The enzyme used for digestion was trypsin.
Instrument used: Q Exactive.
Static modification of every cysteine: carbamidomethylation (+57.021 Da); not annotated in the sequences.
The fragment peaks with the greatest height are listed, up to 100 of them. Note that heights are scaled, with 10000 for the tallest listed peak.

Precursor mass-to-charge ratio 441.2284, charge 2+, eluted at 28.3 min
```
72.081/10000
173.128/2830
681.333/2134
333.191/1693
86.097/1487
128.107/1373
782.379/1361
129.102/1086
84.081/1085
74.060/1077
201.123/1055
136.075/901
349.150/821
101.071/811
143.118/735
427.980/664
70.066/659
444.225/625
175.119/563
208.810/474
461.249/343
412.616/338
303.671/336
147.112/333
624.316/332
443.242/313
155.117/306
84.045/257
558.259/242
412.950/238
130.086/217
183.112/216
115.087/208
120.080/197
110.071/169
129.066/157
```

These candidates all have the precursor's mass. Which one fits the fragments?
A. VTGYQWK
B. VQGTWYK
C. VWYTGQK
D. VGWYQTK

Option A: VTGYQWK.

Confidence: secure
Marked peaks:
| m/z | ion |
|---|---|
| 147.112 | y1 |
| 333.191 | y2 |
| 461.249 | y3 |
| 624.316 | y4 |
| 681.333 | y5 |
| 782.379 | y6 |
| 201.123 | b2 |
| 129.102 | y1-18 |
| 130.086 | y1-17 |
| 444.225 | y3-17 |
| 183.112 | b2-18 |
| 173.128 | a2 |
| 349.150 | internal GYQ |
| 72.081 | imm. V |
| 74.060 | imm. T |
| 84.045 | imm. Q-17 |
| 84.081 | imm. K-17 |
| 101.071 | imm. Q |
| 136.075 | imm. Y |